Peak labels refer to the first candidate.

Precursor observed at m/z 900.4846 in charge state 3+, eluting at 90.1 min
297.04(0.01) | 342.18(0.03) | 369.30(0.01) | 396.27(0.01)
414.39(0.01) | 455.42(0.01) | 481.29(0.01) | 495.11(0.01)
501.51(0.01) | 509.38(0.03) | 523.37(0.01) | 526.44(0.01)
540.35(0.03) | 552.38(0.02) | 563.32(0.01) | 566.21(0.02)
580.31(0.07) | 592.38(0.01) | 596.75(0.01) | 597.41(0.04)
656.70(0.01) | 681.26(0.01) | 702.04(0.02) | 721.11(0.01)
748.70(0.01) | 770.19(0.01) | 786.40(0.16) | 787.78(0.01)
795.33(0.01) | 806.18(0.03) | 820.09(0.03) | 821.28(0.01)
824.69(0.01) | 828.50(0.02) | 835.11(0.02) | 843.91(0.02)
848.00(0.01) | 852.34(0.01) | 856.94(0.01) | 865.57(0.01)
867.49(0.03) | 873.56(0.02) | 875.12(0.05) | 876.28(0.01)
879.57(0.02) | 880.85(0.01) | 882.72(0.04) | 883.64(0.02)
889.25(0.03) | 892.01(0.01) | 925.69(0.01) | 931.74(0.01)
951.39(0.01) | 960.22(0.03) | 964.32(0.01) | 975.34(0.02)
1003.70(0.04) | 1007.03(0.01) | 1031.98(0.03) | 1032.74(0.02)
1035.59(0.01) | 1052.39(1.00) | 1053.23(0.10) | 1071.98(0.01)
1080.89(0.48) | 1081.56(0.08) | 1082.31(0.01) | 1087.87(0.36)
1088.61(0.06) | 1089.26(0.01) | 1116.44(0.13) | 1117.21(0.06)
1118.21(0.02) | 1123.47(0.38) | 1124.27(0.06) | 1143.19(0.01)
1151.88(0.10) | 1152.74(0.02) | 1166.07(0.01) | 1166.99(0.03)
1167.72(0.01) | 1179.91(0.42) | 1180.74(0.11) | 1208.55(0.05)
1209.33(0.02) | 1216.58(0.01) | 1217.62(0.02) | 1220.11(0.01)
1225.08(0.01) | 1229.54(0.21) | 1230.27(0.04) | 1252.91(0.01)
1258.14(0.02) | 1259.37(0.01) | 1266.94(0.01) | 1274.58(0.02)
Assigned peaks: 1052.39 -> y19(2+) or b11, 1179.91 -> y22(2+), 1123.47 -> y21(2+), 1087.87 -> y20(2+), 1229.54 -> y23(2+), 580.31 -> b6-NH3, 875.12 -> y15(2+), 597.41 -> b6, 1003.70 -> y18(2+), 509.38 -> b5-NH3, 342.18 -> b3
Sequence: (+57.02)-GQVLAAPGSITPHTEFKAEVYVLSK - 60%
Neutral mass: 2698.432 Da

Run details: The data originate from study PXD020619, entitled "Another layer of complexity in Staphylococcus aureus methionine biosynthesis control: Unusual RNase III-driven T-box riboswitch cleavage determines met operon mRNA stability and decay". Taxon: Staphylococcus aureus subsp. aureus str. Newman. Sample details: strain: Newman; material: cells; medium: chemically defined medium without methionine; treatment: methionine addition after methionine deprivation; dose: 10 mM methionine; time: 240 min after methionine addition; method: Orbitrap Elite, label-free. Cleaved with trypsin. Fragment ions were generated by CID. Fragment tolerance: 0.5 m/z.